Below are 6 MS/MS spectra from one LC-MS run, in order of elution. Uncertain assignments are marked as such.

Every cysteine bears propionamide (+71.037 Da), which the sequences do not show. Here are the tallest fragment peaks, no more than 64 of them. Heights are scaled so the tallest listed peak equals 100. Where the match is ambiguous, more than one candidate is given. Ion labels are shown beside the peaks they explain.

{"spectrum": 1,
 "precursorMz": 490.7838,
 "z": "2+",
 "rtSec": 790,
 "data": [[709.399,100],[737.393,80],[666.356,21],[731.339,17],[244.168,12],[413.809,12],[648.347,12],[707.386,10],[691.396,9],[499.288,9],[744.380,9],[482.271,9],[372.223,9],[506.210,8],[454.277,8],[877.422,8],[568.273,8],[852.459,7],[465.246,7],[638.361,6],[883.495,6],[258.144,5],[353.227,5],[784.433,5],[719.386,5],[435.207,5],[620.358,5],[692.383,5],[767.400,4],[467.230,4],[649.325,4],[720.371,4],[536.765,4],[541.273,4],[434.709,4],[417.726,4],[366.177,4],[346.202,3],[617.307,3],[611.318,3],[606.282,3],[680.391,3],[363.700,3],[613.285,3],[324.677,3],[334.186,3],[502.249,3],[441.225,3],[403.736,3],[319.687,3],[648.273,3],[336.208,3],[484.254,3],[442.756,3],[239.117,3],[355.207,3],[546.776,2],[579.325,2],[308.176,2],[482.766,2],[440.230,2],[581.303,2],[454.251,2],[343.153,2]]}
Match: no peptide assigned

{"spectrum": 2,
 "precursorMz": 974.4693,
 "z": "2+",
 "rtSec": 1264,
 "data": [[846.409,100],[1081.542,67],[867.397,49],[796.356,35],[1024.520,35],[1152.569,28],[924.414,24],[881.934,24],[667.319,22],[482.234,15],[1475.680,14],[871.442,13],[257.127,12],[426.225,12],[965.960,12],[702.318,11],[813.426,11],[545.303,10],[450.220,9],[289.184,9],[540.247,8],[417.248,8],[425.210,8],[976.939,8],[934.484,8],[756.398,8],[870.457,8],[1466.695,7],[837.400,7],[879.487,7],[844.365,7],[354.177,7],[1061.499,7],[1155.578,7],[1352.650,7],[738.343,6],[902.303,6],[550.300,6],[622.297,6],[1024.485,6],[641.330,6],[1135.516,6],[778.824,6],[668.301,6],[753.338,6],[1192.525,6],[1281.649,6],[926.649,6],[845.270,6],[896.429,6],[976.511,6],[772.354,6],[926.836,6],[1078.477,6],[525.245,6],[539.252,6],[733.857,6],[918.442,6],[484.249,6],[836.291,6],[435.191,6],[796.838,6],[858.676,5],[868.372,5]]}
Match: none found

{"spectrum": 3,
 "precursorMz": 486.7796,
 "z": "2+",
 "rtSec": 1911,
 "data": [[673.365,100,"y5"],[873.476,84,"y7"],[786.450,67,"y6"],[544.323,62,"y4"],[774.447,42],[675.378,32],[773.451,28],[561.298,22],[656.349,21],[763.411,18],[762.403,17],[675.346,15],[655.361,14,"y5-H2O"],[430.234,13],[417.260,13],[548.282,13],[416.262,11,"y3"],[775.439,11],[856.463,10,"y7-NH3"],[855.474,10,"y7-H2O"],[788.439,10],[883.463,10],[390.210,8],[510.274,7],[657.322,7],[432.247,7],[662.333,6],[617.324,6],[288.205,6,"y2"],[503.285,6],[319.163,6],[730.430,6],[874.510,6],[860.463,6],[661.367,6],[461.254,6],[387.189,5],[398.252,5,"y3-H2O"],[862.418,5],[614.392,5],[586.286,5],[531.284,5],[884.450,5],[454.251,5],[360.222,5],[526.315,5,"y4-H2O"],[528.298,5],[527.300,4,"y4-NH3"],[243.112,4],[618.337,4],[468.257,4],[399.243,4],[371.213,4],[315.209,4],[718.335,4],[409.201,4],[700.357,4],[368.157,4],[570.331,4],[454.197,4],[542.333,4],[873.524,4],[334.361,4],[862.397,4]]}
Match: VSLEQQLR - 98%
Backbone bonds with an ion: 6 of 7; Protein's organism: Homo sapiens; Stretches of unproven order: L7-R8

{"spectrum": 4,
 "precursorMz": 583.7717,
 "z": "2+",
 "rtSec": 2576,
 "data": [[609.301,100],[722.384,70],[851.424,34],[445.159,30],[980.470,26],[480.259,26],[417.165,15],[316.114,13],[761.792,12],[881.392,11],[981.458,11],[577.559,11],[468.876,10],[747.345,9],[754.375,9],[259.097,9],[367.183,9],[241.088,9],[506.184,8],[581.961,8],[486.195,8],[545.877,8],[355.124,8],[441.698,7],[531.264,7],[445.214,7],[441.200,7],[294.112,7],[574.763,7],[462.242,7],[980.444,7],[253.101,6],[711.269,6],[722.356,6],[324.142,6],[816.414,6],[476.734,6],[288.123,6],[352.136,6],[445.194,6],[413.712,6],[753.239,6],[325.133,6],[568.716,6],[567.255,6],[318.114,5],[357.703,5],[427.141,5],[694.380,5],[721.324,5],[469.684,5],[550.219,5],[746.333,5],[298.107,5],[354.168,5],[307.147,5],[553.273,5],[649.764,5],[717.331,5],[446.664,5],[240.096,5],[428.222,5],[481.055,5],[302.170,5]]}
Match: unidentified

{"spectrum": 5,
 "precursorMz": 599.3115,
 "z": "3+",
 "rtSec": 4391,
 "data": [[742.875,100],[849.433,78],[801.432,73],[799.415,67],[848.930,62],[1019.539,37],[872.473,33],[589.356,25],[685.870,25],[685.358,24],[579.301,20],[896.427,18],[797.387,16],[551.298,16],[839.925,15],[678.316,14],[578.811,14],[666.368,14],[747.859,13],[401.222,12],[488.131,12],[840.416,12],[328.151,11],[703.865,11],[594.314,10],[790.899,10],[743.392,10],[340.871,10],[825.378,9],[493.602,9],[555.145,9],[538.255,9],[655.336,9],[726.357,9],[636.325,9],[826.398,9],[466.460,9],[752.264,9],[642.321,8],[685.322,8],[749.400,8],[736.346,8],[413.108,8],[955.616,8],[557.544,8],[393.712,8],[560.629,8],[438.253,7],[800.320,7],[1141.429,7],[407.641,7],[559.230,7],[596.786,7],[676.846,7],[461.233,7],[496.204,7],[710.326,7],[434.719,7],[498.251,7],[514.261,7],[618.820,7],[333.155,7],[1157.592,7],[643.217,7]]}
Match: no confident match

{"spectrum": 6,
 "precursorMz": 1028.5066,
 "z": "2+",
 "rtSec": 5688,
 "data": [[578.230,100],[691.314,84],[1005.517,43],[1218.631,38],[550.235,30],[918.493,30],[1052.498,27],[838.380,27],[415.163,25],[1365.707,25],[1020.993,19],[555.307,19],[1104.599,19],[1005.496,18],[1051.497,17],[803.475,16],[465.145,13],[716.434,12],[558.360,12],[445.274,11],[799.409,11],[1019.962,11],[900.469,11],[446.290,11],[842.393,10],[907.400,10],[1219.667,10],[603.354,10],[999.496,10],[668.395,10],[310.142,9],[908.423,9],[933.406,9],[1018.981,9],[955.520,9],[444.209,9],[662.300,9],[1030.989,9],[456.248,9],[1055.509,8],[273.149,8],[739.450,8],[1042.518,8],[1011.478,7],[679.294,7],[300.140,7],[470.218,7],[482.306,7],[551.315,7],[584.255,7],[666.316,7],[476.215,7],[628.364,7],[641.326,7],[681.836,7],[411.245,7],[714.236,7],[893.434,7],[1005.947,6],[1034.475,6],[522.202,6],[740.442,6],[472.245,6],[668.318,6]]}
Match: none found

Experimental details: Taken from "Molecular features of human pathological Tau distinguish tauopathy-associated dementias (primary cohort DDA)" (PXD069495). The sample derives from Homo sapiens. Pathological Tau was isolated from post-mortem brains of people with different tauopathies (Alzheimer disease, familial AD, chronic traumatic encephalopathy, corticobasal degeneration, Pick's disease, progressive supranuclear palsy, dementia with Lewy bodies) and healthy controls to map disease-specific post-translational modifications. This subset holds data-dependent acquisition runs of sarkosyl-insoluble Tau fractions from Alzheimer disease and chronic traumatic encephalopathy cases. Sample conditions: material: cerebral cortex; clinical group: chronic traumatic encephalopathy; extract: sarkosyl-insoluble fraction. For digestion, trypsin was used. Data were collected on timsTOF Pro.